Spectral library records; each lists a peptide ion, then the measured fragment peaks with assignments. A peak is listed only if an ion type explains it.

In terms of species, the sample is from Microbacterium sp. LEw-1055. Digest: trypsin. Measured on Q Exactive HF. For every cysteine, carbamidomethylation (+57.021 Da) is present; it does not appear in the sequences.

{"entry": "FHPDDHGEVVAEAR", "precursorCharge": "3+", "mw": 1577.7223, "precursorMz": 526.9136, "mzs": [110.07, 285.13, 246.15, 830.43, 175.12, 257.14, 545.30, 644.37, 120.08, 235.12, 446.24, 651.24, 465.17, 328.11, 229.13, 112.09], "intensities": [1.000, 0.466, 0.239, 0.181, 0.174, 0.143, 0.135, 0.117, 0.065, 0.044, 0.043, 0.043, 0.039, 0.038, 0.033, 0.032], "ion": ["H immonium", "b2", "y2", "y8", "y1", "a2", "y5", "y6", "F immonium", "internal HP", "y4", "internal PDDHGE", "internal HPDD", "internal PDD", "y2-NH3", "R-NH3 immonium"]}
Match probability: 99%